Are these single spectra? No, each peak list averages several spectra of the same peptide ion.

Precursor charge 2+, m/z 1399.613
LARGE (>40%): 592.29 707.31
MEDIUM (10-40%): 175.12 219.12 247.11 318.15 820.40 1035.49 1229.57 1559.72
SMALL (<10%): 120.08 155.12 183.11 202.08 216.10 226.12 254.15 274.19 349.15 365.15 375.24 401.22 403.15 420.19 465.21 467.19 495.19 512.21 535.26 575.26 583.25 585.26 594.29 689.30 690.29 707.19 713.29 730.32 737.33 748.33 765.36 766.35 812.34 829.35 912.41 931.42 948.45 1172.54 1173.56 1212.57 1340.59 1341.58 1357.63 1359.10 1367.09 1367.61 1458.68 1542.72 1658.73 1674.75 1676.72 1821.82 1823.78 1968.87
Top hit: M[Oxidation]VAFSN[Deamidated]YFFDTTQGHSQIN[Deamidated]GC[Carbamidomethyl]TVR (confident)
Modified residues: oxidation on M1, deamidation on N6, deamidation on N19 and carbamidomethylation on C21; Bonds covered: 19 of 23; From protein: Tryptophanase (tnaA, P0A853); Residues: 128-151; Species: Escherichia coli
Explained peaks: 120.08 immonium F; 175.12 y1; 183.11 b2-CH4SO; 216.10 SQ internal; 219.12 a2; 247.11 b2; 254.15 b3-CH4SO; 274.19 y2; 318.15 b3; 375.24 y3; 401.22 b4-CH4SO; 465.21 b4; 535.26 y4; 575.26 y5-NH3; 592.29 y5; 689.30 y6-H2O; 690.29 y6-NH3; 707.31 y6; 766.35 b7-CH4SO; 820.40 y7; 931.42 y8-NH3; 948.45 y8; 1035.49 y9; 1172.54 y10; 1173.56 y10+i; 1229.57 y11; 1357.63 y12; 1367.61 prec-CH4SO²⁺; 1458.68 y13; 1559.72 y14; 1674.75 y15; 1821.82 y16

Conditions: The origin of the sample is Escherichia coli. Ions fragmented via HCD.